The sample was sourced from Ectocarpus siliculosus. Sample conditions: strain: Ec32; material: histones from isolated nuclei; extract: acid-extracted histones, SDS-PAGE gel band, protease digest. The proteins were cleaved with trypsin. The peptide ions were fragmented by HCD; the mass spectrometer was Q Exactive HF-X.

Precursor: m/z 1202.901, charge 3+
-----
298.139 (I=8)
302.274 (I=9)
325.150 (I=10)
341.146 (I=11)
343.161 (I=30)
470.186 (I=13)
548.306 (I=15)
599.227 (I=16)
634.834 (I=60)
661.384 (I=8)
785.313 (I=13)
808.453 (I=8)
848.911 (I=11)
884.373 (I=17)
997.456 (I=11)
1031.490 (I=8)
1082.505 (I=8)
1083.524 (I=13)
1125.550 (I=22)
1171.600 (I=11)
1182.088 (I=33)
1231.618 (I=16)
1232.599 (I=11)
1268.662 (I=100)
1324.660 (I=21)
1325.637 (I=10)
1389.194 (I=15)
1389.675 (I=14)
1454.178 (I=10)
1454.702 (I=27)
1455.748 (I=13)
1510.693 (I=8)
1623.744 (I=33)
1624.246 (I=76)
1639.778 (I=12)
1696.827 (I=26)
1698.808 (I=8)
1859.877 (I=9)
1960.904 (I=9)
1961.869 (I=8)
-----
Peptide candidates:
1) ATSTPENEEWVLSTTTYGGGAGEPPEHFISSVQK	firm
Calculated mass: 3605.6798 Da
Explained intensity: 78%
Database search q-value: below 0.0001
Species: Ectocarpus siliculosus
Measured neutral mass: 3605.681 Da
Order not fixed by the main ion series: A1-T4, P5-E6, N7-E8, S13-T14, G19-A21, G22-E23, P25-H27, S30-K34
Identified fragments: 548.306 [y5], 661.384 [y6], 808.453 [y7], 1171.600 [y10], 1268.662 [y11], 634.834 [y11++], 1454.702 [y13], 1639.778 [y16], 1696.827 [y17], 848.911 [y17++], 1859.877 [y18], 1960.904 [y19], 1031.490 [y20++], 1125.550 [y22++], 1182.088 [y23++], 1231.618 [y24++], 1324.660 [y25++], 1389.194 [y26++], 1510.693 [y28++], 1623.744 [y30++], 343.161 [b4-H2O], 341.146 [internal PEN], 470.186 [internal PENE], 599.227 [internal PENEE], 1624.246 [y30++ 13C]